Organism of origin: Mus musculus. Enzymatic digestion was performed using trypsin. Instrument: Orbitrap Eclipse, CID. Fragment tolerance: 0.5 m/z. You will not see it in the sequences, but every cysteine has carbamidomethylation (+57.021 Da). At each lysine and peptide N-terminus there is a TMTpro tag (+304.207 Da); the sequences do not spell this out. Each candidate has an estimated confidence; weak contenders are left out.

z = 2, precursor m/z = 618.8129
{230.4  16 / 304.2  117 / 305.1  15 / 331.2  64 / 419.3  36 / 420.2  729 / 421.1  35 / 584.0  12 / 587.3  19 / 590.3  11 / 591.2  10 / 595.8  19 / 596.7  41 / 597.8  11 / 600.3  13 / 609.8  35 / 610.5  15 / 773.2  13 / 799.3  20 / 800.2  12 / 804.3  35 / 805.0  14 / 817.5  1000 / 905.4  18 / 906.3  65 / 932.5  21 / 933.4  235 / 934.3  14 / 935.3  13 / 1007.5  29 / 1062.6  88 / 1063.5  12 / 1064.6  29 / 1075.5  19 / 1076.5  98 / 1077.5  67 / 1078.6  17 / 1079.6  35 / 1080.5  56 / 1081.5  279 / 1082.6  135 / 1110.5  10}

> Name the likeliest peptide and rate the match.
DPTWEER (good)

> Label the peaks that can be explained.
y2 at 304.2, b1 at 420.2, b1 isotope at 421.1, parent-18^2+ at 609.8, y6-18 at 799.3, y6-18 isotope at 800.2, y6 at 817.5, b5 at 933.4, b5 isotope at 934.3, b6 at 1062.6, b6 isotope at 1063.5

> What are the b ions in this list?
b1, b5 and b6.

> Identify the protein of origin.
All-trans-retinol 13,14-reductase (Retsat, Q64FW2), residues 446 to 452.

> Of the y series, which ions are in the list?
y2 and y6.